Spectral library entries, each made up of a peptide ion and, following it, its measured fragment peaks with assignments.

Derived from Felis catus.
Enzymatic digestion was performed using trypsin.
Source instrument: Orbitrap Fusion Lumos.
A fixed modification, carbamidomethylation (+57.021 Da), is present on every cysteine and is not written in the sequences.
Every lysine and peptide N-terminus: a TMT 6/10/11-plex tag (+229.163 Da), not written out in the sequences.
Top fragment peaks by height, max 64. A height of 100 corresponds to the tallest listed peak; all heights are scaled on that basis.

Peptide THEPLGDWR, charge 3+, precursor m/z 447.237
102.055	16 (imm(E))
110.071	10 (imm(H))
111.055	3
158.092	3 (y1-NH3)
159.091	6 (imm(W))
173.149	2
175.118	13 (y1)
176.159	2
181.097	3
183.149	17 (int(PL-CO))
198.631	4
209.092	2 (int(EP-H2O))
211.144	4 (int(PL))
211.639	2
212.628	2
220.644	44
227.102	2 (int(EP))
230.170	11 (intact tag)
234.641	15 (b2²⁺)
249.098	2
268.165	2 (int(PLG))
285.165	4
286.139	2 (int(LGD))
287.191	4
299.163	12 (b3²⁺)
303.222	5 (a1)
313.207	4
324.686	4
327.144	4
329.238	4
330.235	4
331.217	24 (b1)
344.171	8 (y2-NH3)
347.689	22 (b4²⁺)
361.026	2
361.197	100 (y2)
372.195	4 (y6²⁺)
376.275	2
381.228	2
383.192	7 (int(PLGD))
396.255	2
406.275	2
424.250	5
440.281	16 (a2)
441.221	3
442.322	7
450.265	7 (b2-H2O)
468.275	50 (b2)
476.224	2 (y3)
481.249	3 (b7-H2O²⁺)
516.219	2 (y4-NH3)
533.245	23 (y4)
541.389	2
542.393	3
555.306	2
569.323	11 (a3)
597.317	25 (b3)
629.303	2 (y5-NH3)
646.329	24 (y5)
656.434	2
725.370	2 (y6-H2O)
726.355	3 (y6-NH3)
739.462	2
743.381	32 (y6)
Estimated probability: 99%